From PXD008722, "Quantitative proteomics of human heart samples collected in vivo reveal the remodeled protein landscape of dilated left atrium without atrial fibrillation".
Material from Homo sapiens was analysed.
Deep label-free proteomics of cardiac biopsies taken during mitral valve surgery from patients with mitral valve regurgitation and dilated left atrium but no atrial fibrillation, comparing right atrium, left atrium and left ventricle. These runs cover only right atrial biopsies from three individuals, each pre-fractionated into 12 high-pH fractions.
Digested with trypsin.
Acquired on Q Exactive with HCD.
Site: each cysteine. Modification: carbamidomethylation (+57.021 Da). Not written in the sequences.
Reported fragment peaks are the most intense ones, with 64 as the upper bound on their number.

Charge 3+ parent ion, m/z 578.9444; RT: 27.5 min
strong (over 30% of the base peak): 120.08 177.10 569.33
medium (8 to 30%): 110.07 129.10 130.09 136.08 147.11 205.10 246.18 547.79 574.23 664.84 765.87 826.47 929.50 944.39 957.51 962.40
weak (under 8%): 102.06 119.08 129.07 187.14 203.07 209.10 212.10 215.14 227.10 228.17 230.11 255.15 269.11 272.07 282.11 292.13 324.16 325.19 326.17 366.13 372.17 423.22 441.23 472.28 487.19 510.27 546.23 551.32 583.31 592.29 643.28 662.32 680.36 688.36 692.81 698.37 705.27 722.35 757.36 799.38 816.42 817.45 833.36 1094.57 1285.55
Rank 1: GFSDYAHMKEPPEVK, probability 99%
Monoisotopic mass: 1733.8083 Da
Error: +1.8 ppm
Backbone bonds with an ion: 12 of 14
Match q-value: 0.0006
From protein: Nebulette (NEBL, O76041)
Location: 135-149
Protein's organism: Homo sapiens
Measured neutral mass: 1733.811 Da
Order taken from the database: G1-F2, P12-E13
Explained peaks:
y(1): 147.11
y(2): 246.18
y(4): 472.28
y(5): 569.33
y(6): 698.37
y(7): 826.47
y(8): 957.51
y(9): 1094.57
y(9)++: 547.79
y(10)++: 583.31
y(11)++: 664.84
y(12)++: 722.35
y(13)++: 765.87
b(2): 205.10
b(3): 292.13
y(1)-H2O: 129.10
y(1)-NH3: 130.09
y(2)-H2O: 228.17
y(5)-H2O: 551.32
y(6)-H2O: 680.36
a(2): 177.10
SD internal: 203.07
AH internal: 209.10
EP internal: 227.10
HM internal: 269.11
EPP internal: 324.16
PEV internal: 326.17
SDY internal: 366.13
YAH internal: 372.17
PPEV internal: 423.22
DYAH internal: 487.19
imm. E: 102.06
imm. H: 110.07
imm. F: 120.08
imm. Y: 136.08